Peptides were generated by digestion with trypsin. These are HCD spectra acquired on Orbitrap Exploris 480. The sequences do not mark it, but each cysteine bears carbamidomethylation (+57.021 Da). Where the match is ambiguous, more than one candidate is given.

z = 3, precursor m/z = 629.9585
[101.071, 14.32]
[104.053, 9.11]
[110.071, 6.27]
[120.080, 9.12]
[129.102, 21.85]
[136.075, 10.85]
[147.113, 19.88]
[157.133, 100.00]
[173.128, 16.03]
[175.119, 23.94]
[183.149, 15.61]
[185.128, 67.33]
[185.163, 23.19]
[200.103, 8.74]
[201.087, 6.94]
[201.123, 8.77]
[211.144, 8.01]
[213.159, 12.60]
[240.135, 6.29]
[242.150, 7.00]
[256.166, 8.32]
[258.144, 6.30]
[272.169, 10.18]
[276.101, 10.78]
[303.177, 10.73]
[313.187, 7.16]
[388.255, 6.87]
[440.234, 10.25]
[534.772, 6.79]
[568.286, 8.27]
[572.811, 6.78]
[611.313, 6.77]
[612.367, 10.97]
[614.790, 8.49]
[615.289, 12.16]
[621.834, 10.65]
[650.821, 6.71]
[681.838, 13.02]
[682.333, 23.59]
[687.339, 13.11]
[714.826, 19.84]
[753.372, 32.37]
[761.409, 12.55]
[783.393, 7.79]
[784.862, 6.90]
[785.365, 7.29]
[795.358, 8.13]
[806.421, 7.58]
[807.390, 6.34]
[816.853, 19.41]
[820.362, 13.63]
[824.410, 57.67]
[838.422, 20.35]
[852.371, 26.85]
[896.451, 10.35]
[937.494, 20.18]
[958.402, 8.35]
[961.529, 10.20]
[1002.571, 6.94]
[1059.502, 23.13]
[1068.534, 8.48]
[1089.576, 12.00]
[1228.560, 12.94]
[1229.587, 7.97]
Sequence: ALAGM(ox)AECMIAANQHQR
P(correct): 65%
Alternatives: AIAGM(ox)AECMIAANQHQR - 30%
Measured neutral mass: 1886.854 Da
Ion assignments for the leading candidate:
m/z 101.07: imm(Q)
m/z 104.05: imm(M)
m/z 110.07: imm(H)
m/z 157.13: a2
m/z 175.12: y1
m/z 185.13: b2
m/z 201.09: internal AE
m/z 242.15: internal LAG
m/z 256.17: b3
m/z 276.10: internal AGM(ox)
m/z 303.18: y2
m/z 313.19: b4
m/z 440.23: y3
m/z 534.77: y9^2+
m/z 614.79: y10^2+
m/z 615.29: y10^2+ isotope
m/z 682.33: y5
m/z 714.83: y12^2+
m/z 753.37: y6
m/z 807.39: y7-17
m/z 816.85: y14^2+
m/z 824.41: y7
m/z 852.37: y15^2+
m/z 937.49: y8
m/z 1068.53: y9
m/z 1228.56: y10